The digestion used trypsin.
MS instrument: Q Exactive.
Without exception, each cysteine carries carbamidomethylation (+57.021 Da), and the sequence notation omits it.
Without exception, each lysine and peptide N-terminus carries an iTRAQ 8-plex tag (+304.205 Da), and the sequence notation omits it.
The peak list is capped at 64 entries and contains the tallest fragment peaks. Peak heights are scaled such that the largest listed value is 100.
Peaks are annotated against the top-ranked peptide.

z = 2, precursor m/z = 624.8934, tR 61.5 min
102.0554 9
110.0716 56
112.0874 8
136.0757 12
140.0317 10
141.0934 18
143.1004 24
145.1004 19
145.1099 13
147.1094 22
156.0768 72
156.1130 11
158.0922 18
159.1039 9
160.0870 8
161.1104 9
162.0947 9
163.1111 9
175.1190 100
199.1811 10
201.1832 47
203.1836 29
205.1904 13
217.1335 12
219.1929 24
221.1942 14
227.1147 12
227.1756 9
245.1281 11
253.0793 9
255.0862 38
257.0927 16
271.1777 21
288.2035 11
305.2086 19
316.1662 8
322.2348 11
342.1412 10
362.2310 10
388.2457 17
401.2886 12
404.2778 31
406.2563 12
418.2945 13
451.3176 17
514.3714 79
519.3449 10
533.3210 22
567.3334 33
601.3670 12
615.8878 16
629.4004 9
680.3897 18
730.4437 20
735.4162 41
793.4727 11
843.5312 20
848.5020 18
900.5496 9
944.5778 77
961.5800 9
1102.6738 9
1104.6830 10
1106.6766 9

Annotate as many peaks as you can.
y1 at 175.1190; y4 at 514.3714; b4 at 735.4162; y2-NH3 at 271.1777; y6 at 730.4437; y7 at 843.5312; b5 at 848.5020; y1-NH3 at 158.0922; parent-H2O^2 at 615.8878; b1 at 406.2563; y3 at 401.2886; y2 at 288.2035; b2 at 519.3449; y5 at 629.4004; b6 at 961.5800; imm R-NH3 at 112.0874

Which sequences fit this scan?
TLTDLLLR [99%]

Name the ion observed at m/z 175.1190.
Peak m/z 175.1190 -> y1: the last residue (R), charge 1+.

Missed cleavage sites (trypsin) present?
None present.